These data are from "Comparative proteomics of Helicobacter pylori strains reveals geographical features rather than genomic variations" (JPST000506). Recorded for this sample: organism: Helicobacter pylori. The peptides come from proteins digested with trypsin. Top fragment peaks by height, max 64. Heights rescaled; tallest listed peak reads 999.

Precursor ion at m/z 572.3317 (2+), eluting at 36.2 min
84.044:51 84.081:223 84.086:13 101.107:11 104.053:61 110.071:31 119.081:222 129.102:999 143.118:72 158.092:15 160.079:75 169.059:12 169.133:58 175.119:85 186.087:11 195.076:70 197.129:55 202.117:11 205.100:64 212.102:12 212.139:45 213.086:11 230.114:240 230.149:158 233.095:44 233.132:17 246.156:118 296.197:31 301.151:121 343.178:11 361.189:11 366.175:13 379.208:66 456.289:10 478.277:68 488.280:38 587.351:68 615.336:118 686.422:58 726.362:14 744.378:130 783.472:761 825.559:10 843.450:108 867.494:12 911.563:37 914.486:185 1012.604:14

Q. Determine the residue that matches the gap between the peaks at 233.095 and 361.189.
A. Gap of 128.094 observed, consistent with residue mass 128.095 for lysine (K).

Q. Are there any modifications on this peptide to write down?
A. No, nothing to report.

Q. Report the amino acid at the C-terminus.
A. It is arginine (R).

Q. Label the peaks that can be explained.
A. y7+ (783.472), imm. K-NH3 (84.081), y2+ (246.156), y1+ (175.119), y5+ (587.351), a2+ (205.100), imm. M (104.053), y6+ (686.422), imm. E-H2O (84.044), b2+ (233.095), y4+ (488.280), y8+ (911.563), PVV internal (296.197), y1-NH3+ (158.092), y9+ (1012.604), b3-H2O+ (343.178), imm. K (101.107), b3+ (361.189), y8++ (456.289)

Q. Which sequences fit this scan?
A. MTKPVVIEAR
Conf.: 0.99

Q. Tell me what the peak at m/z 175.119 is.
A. What appears at m/z 175.119 is y1+, namely the last residue (R), charge 1+.

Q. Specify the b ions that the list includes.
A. b2 and b3.

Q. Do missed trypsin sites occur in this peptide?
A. No, none.